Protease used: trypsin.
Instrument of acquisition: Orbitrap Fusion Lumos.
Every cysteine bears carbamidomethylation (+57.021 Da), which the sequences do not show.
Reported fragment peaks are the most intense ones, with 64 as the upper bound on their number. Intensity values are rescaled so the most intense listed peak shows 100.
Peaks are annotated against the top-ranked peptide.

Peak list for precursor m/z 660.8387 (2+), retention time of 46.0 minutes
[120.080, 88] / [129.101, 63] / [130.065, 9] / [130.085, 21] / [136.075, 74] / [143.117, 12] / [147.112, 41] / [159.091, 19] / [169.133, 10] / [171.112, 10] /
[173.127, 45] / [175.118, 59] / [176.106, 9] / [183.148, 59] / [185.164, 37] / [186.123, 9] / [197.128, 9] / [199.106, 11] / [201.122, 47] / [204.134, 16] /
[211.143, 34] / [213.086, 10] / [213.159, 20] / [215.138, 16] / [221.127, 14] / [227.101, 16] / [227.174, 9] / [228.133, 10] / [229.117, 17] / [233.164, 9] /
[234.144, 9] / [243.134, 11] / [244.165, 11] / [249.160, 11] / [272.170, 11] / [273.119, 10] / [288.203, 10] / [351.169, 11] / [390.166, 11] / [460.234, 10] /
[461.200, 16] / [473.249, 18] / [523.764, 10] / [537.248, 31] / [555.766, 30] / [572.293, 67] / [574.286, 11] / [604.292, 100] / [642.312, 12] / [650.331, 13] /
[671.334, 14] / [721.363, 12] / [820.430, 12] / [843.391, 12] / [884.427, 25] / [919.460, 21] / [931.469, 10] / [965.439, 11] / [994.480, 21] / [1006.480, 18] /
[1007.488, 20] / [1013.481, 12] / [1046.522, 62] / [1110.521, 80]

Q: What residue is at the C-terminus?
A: Residue: lysine (K).

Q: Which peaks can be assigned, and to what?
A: 129.101 is y1-H2O, 130.085 is y1-NH3, 136.075 is Y immonium, 147.112 is y1, 159.091 is W immonium, 183.148 is a2, 186.123 is y2-H2O, 204.134 is y2, 211.143 is b2, 351.169 is y3, 390.166 is internal PEY, 461.200 is internal PEYA, 473.249 is y4-CH4SO, 523.764 is y9-CH4SO++, 537.248 is y4, 555.766 is y9++, 572.293 is y10-CH4SO++, 574.286 is internal PEYAI, 604.292 is y10++, 650.331 is y5, 671.334 is b6, 721.363 is y6, 820.430 is y7-CH4SO, 884.427 is y7, 1013.481 is y8, 1046.522 is y9-CH4SO, 1110.521 is y9

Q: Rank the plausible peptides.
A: LPPEYAIWM(ox)GK - 99%

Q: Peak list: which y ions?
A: y1, y2, y3, y4, y5, y6, y7, y8, y9 and y10.